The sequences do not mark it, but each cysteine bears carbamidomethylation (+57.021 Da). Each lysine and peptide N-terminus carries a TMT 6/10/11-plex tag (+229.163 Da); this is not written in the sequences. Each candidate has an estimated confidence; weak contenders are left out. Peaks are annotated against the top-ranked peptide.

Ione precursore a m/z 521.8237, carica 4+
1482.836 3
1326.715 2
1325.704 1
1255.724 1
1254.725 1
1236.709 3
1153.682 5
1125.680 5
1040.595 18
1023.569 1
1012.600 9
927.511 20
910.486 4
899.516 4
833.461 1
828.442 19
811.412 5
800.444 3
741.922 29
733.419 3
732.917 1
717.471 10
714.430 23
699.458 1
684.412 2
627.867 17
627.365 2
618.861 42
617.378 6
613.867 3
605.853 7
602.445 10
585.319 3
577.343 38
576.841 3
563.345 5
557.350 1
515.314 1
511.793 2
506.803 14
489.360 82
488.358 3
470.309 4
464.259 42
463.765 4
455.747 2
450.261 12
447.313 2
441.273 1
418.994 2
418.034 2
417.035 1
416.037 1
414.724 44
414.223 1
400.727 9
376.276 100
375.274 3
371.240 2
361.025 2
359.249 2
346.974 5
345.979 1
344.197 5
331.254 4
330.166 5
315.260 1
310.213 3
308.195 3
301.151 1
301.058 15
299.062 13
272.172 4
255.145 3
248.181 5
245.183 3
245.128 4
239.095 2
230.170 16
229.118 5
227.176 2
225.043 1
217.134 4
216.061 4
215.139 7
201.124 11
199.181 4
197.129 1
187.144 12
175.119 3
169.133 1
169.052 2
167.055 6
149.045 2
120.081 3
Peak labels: 376.276 [y1 +K] | 489.360 [y2 +L] | 245.183 [y2++] | 602.445 [y3 +I] | 717.471 [y4 +D] | 515.314 [b2 +RE] | 828.442 [b5 +SPE] | 414.724 [b5++] | 927.511 [b6 +V] | 464.259 [b6++] | 1040.595 [b7 +L] | 1153.682 [b8 +L] | 577.343 [b8++] | 1254.725 [b9 +T] | 627.867 [b9++] | 684.412 [b10++ +L] | 1482.836 [b11 +D] | 741.922 [b11++] | 359.249 [y1-NH3] | 699.458 [y4-H2O] | 585.319 [b3-NH3] | 811.412 [b5-NH3] | 910.486 [b6-NH3] | 455.747 [b6-NH3++] | 1023.569 [b7-NH3] | 511.793 [b7-H2O++] | 1236.709 [b9-H2O] | 618.861 [b9-H2O++] | 732.917 [b11-H2O++] | 800.444 [a5] | 899.516 [a6] | 1012.600 [a7] | 1125.680 [a8] | 187.144 [int. LT-CO] | 197.129 [int. LT-H2O] | 199.181 [int. LL-CO] | 201.124 [int. EV-CO] | 215.139 [int. LT] | 227.176 [int. LL] | 229.118 [int. EV] | 330.166 [int. TLD] | 230.170 [whole tag] | 1255.724 [b9 iso1]
Matches:
1) RESPEVLLTLDILK	almost certain, 99%
Modified residues: only the fixed ones | Intensity explained: 73% | Protein match: Cytoplasmic dynein 1 heavy chain 1 (DYNC1H1, Q14204) | Species: Homo sapiens | Observed mass: 2083.266 Da | Residues whose order the peaks leave open: R1-E2, S3-E5

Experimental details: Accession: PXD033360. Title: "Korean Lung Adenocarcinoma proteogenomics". This one is from Homo sapiens. Experimental condition: material: lung tissue; clinical group: never-smoker lung adenocarcinoma without EGFR or ALK alteration; extract: tryptic peptides, high-pH reversed-phase fraction, global proteome; fraction: 2. Protein digestion was performed with trypsin. MS2 spectra: HCD, acquired on Q Exactive.